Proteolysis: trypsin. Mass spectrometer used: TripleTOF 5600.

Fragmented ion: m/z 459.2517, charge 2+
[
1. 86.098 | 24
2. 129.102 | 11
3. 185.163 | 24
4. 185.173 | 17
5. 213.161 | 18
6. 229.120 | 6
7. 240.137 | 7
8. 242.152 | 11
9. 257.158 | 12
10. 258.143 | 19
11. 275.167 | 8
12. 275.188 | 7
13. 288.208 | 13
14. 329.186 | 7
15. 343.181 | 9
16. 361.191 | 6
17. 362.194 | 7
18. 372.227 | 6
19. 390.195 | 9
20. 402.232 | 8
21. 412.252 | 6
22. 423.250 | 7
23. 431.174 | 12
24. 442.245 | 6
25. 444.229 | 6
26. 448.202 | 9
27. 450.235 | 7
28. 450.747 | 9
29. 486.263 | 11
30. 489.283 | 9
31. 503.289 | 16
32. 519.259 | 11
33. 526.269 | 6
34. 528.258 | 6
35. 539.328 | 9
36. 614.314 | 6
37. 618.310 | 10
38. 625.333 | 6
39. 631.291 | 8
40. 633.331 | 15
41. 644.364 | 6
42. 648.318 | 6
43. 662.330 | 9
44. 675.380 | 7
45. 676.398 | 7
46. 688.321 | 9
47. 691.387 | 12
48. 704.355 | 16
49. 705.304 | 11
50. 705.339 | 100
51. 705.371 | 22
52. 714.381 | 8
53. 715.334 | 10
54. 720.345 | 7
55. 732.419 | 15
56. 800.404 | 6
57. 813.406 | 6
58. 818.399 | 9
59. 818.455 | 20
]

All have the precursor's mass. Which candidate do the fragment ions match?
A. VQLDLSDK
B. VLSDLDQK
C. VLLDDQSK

B, peptide VLSDLDQK. Count of matched b and y ions: 0 for A, 6 for B and 2 for C.

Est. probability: 0.99
Annotated peaks: y6 (705.339), L/I immonium (86.098), a2 (185.163), y2-NH3 (258.143), b2 (213.161), y4 (503.289), int. SDLD (431.174), y4-NH3 (486.263), y1-H2O (129.102), y5 (618.310), y3 (390.195), y6-NH3 (688.321), y2 (275.167), y7-H2O (800.404)